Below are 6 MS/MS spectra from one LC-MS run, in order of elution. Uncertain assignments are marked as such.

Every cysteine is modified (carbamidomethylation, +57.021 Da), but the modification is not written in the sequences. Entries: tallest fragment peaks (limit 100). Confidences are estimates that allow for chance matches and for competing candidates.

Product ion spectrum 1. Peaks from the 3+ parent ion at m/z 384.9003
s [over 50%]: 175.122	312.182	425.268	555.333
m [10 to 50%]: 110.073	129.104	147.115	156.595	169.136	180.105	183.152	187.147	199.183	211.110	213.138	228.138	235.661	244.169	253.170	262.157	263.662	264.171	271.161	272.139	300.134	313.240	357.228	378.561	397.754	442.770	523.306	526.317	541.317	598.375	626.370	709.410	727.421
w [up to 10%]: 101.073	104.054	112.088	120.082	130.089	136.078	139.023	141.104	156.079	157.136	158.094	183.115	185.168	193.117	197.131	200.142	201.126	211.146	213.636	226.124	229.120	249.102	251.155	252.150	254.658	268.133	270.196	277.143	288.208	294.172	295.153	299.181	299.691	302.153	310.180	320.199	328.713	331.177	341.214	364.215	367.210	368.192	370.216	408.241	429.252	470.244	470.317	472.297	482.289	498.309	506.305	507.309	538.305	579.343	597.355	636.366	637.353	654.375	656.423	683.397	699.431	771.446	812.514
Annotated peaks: H immonium (110.073); R-NH3 immonium (112.088); y2^2 (156.595); y1-NH3 (158.094); y1 (175.122); b3^2 (193.117); DL-CO internal (201.126); y3^2 (213.138); DL internal (229.120); IH internal (251.155); b2-NH3 (253.170); y4-H2O^2 (254.658); y4^2 (263.662); b2 (270.196); RD internal (272.139); y2-H2O (294.172); y2-NH3 (295.153); y5^2 (299.181); y2 (312.182); a3 (357.228); b7^2 (364.215); precursor-H2O^3 (378.561); y3-NH3 (408.241); y3 (425.268); a4 (470.317); b4 (498.309); y4 (526.317); b5-NH3 (538.305); b5 (555.333); y5-H2O (579.343); y5 (597.355); a6 (598.375); b6 (626.370); y6-H2O (636.366); y6-NH3 (637.353); y6 (654.375); b7-H2O (709.410); b7 (727.421)
Call: LRDLGATIHR isolated at M+1
Confidence in the match: secure
Formula: C49H86N18O14 | Intensity explained: 54% | Bond coverage: 8 of 9 | Precursor neutral mass: 1151.679 Da (M+1 peak)

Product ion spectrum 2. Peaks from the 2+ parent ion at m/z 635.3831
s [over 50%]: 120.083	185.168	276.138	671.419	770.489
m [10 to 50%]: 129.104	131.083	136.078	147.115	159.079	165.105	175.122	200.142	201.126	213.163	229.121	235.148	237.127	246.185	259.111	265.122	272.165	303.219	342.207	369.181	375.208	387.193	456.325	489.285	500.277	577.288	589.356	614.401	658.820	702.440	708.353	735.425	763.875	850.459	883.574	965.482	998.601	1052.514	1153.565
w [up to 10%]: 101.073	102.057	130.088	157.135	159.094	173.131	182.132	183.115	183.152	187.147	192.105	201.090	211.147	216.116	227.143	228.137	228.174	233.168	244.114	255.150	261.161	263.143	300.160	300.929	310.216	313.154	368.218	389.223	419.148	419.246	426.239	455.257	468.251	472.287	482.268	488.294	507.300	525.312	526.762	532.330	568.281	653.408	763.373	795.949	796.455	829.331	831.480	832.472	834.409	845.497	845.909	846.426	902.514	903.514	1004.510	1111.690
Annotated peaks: y1-H2O (129.104); y1-NH3 (130.088); a2 (131.083); y1 (147.115); b2 (159.079); y2-H2O (228.174); y2 (246.185); b3 (272.165); ALD internal (300.160); PIV internal (310.216); GGTP internal (313.154); LDL internal (342.207); b4-H2O (369.181); b4 (387.193); y4 (456.325); a5 (472.287); b5-H2O (482.268); b5 (500.277); y6 (614.401); y7-H2O (653.408); y7 (671.419); y8 (770.489); y9 (883.574); y10 (998.601); y11 (1111.690)
Call: SALDLVGGTPIVK
Confidence in the match: secure
Formula: C57H100N14O18 | Intensity explained: 32% | Bond coverage: 9 of 12 | Precursor neutral mass: 1268.752 Da

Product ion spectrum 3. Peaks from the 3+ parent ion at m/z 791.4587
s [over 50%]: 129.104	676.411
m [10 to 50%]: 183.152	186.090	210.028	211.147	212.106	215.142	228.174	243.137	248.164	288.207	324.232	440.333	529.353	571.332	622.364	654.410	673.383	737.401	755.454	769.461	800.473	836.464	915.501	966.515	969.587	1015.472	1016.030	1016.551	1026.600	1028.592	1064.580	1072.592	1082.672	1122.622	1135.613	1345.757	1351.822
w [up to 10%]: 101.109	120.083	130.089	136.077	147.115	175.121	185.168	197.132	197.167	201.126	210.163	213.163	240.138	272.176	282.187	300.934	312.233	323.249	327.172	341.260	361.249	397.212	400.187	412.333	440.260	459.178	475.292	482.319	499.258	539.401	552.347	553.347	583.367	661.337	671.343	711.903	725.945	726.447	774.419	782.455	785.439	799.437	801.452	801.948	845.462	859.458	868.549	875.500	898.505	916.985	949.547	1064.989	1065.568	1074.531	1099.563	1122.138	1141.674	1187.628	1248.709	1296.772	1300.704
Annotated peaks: a1 (101.109); F immonium (120.083); y1-H2O (129.104); y1-NH3 (130.089); y1 (147.115); b2-H2O (210.163); b2-NH3 (211.147); b2 (228.174); y2 (248.164); PIA internal (282.187); VLV internal (312.233); b3-H2O (323.249); b3-NH3 (324.232); b3 (341.260); y3 (361.249); PIAD internal (397.212); a4 (412.333); b4 (440.333); VDDE internal (459.178); y4 (475.292); b5 (539.401); y5 (622.364); y12^2 (673.383); b13^2 (711.903); y6 (737.401); b7 (769.461); precursor-NH3^3 (785.439); y14^2 (801.948); y7 (836.464); y15^2 (859.458); b16^2 (875.500); b8 (898.505); y16^2 (916.985); y8 (949.547); y17^2 (966.515); b9 (1026.600); y9 (1064.580); y19^2 (1072.592); y20^2 (1122.138); y10 (1135.613); y11 (1248.709); y12 (1345.757)
Call: KVLVVDDEKPIADIVDFNLTK isolated at M+1
Confidence in the match: secure
Formula: C108H179N25O34 | Intensity explained: 45% | Bond coverage: 20 of 20 | Precursor neutral mass: 2371.354 Da (M+1 peak)

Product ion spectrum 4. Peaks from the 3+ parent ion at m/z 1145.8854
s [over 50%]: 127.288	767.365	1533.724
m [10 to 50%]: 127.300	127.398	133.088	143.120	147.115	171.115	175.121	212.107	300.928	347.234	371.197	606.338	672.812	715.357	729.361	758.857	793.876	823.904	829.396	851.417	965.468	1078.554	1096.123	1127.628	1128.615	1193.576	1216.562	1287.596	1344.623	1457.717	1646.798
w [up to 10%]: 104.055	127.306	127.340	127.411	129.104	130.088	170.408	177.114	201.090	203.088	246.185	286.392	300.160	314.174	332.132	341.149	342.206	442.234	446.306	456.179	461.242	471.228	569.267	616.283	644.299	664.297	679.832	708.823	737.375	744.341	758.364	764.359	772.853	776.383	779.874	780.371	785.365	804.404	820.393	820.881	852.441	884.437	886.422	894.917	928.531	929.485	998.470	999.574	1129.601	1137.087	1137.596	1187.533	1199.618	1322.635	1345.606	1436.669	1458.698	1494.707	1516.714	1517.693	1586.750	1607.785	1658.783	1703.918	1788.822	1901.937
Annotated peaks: M immonium (104.055); y1-H2O (129.104); y1-NH3 (130.088); a2 (143.120); y1 (147.115); b2 (171.115); EA internal (201.090); MA internal (203.088); PN internal (212.107); y2 (246.185); GIE internal (300.160); IEA internal (314.174); EAM internal (332.132); PNE internal (341.149); y3 (347.234); AGIE internal (371.197); y4 (446.306); PNED internal (456.179); b5 (471.228); PNEDL internal (569.267); y5 (606.338); b12^2 (644.299); b13-NH3^2 (664.297); b13^2 (672.812); b7-H2O (729.361); y6 (737.375); y13-H2O^2 (758.364); y13-NH3^2 (758.857); y13^2 (767.365); b15-NH3^2 (785.365); b15^2 (793.876); b16-H2O^2 (820.393); b16-NH3^2 (820.881); y14^2 (823.904); b16^2 (829.396); y7 (851.417); b8 (884.437); b17^2 (894.917); y8 (965.468); b9 (998.470); y9 (1078.554); y10 (1193.576); b11 (1216.562); b12 (1287.596); y11 (1322.635); b13 (1344.623); y12 (1436.669); b14 (1457.717); y13-NH3 (1516.714); y13 (1533.724); b15 (1586.750); y14 (1646.798); b17 (1788.822)
Call: AVDNAIYHNSMAGIEAMLPNEDLNNMCVTVK isolated at M+1
Confidence in the match: secure
Formula: C144H232N40O49S4 | Intensity explained: 60% | Bond coverage: 24 of 30 | Precursor neutral mass: 3434.634 Da (M+1 peak)

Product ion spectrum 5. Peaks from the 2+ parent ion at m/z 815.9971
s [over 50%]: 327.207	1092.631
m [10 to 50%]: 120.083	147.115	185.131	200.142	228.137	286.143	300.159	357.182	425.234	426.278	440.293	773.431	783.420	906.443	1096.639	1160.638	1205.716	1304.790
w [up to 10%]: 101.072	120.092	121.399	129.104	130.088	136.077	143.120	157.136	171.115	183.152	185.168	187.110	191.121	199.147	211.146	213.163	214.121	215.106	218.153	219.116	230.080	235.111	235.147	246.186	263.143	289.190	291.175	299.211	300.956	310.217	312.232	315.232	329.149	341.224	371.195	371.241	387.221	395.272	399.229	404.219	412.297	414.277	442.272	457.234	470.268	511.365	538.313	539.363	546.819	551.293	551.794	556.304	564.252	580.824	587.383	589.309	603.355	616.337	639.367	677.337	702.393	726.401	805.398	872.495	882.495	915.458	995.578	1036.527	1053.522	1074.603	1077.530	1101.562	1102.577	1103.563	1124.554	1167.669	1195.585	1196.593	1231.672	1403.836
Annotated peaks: LP-CO internal (183.152); LV-CO internal (185.168); VV internal (199.147); a2 (200.142); LP internal (211.146); LV internal (213.163); b2 (228.137); a3 (299.211); VLP internal (310.217); LVV internal (312.232); b3 (327.207); STIP internal (399.229); y3 (425.234); b4 (426.278); a5 (511.365); y4 (538.313); b5 (539.363); y10^2 (546.819); y5 (639.367); y6 (726.401); y7 (783.420); y8 (882.495); y9 (995.578); y10 (1092.631); y11 (1205.716); y12 (1304.790)
Call: NLVVLPIVGSTIPH[+15.9949]R
Confidence in the match: uncertain
Close rivals: NLVVLPIVGSTIP[+15.9949]HR - outside chance
These differ only in where the modification sits.
Precursor neutral mass: 1629.980 Da

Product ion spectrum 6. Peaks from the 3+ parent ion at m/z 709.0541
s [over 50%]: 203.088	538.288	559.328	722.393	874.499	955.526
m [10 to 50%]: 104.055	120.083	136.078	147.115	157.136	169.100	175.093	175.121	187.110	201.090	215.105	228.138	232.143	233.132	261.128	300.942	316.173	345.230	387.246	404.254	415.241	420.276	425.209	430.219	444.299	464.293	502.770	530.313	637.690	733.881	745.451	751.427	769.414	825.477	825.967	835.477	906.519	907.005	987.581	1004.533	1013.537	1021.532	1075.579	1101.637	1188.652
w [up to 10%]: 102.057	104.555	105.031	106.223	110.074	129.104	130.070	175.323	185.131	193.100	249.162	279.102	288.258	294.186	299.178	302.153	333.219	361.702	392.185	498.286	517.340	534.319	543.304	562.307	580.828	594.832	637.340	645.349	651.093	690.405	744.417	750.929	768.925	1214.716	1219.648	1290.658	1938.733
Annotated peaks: Y immonium (136.078); y1 (175.121); a2 (187.110); b2 (215.105); y2 (232.143); y3 (345.230); y6^2 (361.702); LYD internal (392.185); y4 (444.299); y9-NH3^2 (502.770); PYLR internal (530.313); b9-H2O^2 (543.304); y5 (559.328); y6 (722.393); b6 (744.417); y13^2 (768.925); y14^2 (825.477); y7 (835.477); y8 (906.519); y15^2 (907.005); y16^2 (955.526); y9-NH3 (1004.533); y9 (1021.532)
Call: VDPYLRPVYDALYDVLGR isolated at M+1
Confidence in the match: probable
Close rivals: VDPYLRPYVDALYDVLGR isolated at M+1 - outside chance
These differ by one swap of neighbours.
Formula: C99H150N24O28 | Intensity explained: 43% | Bond coverage: 14 of 17 | Precursor neutral mass: 2124.140 Da (M+1 peak)

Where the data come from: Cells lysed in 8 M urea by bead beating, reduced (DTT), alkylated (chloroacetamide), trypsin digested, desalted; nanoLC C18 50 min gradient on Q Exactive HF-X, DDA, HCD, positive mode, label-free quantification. Recorded for this sample: material: bacterial cells; medium: meat simulation medium; time: exponential growth phase. Enzyme: trypsin. These are HCD spectra acquired on Q Exactive HF-X.